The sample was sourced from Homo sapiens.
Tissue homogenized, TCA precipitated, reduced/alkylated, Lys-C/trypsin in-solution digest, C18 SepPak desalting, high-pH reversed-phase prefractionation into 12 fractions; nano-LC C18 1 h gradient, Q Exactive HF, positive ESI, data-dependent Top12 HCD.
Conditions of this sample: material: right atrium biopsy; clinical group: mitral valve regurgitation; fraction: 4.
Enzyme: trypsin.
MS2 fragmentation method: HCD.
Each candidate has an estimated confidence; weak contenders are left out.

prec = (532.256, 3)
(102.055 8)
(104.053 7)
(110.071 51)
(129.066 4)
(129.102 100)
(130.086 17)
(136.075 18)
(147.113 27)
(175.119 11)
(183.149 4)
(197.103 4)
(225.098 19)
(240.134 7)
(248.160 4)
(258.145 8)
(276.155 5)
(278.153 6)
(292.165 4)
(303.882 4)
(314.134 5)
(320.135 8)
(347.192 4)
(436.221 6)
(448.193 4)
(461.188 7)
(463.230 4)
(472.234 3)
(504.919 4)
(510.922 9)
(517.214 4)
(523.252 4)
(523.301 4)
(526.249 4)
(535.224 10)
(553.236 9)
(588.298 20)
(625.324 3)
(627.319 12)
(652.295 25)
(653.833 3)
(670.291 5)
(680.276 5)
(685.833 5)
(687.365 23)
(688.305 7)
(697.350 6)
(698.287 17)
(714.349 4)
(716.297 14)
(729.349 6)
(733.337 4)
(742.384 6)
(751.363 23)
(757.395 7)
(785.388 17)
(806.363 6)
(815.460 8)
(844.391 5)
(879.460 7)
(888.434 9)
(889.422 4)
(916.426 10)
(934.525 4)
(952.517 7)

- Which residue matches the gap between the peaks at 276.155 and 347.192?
  A gap of 71.037 fits alanine (A), residue mass 71.037.

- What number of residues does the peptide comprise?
  15 residues in total.

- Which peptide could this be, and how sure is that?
    HSGPSSYKVGTM[+15.9949]AEK | firm

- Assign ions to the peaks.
  - 102.055: E immonium
- 104.053: M immonium
- 110.071: H immonium
- 129.102: y1-H2O
- 130.086: y1-NH3
- 136.075: Y immonium
- 147.113: y1
- 197.103: a2
- 225.098: b2
- 258.145: y2-H2O
- 276.155: y2
- 292.165: YK internal
- 347.192: y3
- 448.193: b5-H2O
- 463.230: b9-H2O^2
- 472.234: b9^2
- 510.922: precursor-CH4SO^3
- 526.249: precursor-H2O^3
- 535.224: b6-H2O
- 553.236: b6
- 588.298: y6-CH4SO
- 652.295: y6
- 653.833: y13-CH4SO^2
- 685.833: y13^2
- 687.365: y7-CH4SO
- 688.305: a7
- 697.350: y14-CH4SO^2
- 698.287: b7-H2O
- 716.297: b7
- 729.349: y14^2
- 751.363: y7
- 815.460: y8-CH4SO
- 844.391: b8
- 879.460: y8